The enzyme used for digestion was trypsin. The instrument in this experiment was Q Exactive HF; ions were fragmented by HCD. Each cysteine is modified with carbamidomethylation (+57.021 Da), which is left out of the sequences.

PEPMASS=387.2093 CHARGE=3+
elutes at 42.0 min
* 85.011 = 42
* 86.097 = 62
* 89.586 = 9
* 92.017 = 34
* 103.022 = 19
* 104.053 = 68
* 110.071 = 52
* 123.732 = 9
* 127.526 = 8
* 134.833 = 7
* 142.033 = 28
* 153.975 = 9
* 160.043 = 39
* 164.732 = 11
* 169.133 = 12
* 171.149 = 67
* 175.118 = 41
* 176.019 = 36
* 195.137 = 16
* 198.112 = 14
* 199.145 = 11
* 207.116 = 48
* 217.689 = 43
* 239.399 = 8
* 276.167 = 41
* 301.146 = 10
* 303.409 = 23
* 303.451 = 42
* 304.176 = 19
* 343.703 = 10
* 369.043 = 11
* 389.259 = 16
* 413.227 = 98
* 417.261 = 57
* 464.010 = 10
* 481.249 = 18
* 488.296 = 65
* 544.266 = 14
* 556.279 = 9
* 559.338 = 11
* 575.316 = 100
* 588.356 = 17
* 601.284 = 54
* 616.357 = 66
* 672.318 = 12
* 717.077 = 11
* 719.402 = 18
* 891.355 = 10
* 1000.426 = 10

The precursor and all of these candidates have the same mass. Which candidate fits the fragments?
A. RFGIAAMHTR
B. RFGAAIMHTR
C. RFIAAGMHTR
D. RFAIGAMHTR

C (RFIAAGMHTR). The matched b and y ions number 7 for A, 7 for B, 13 for C and 9 for D.

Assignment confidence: firm, 99%
Matched peaks:
- 175.118: y1
- 276.167: y2
- 413.227: y3
- 207.116: y3 2+
- 544.266: y4
- 601.284: y5
- 301.146: y5 2+
- 672.318: y6
- 304.176: b2
- 417.261: b3
- 488.296: b4
- 559.338: b5
- 616.357: b6
- 198.112: y3-H2O 2+
- 389.259: a3
- 86.097: imm(L/I)
- 104.053: imm(M)
- 110.071: imm(H)